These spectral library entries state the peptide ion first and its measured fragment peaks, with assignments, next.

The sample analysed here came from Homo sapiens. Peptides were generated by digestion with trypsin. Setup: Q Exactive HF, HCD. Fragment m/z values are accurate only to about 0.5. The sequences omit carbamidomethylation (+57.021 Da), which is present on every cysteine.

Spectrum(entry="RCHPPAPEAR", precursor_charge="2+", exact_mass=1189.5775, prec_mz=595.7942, ms2={587.29: 100, 246.15: (93, "y2"), 357.04: 70, 737.41: (63, "y7"), 945.40: (58, "b8"), 355.08: 48, 175.12: (44, "y1"), 285.08: 44, 578.36: 41, 287.06: 33, 356.13: 28, 454.16: (26, "b3"), 455.22: 24, 129.06: (23, "a1"), 221.15: 23, 504.09: 22, 473.18: (21, "b8 2+"), 300.13: (21, "b2-NH3"), 426.20: (21, "a3"), 437.37: 21, 562.51: 20, 536.11: 20, 358.09: 20, 531.37: 20, 286.09: 20, 301.19: 20, 946.41: (20, "b8 iso1"), 475.08: 19, 563.44: 19, 738.47: (19, "y7 iso1"), 299.08: (18, "b2-H2O"), 298.16: 18, 492.48: 18, 874.45: (18, "y8"), 530.18: 17, 720.31: 17, 529.35: 17, 281.21: 17, 272.14: (16, "y5 2+"), 917.43: (16, "a8")})
Certainty: 0.98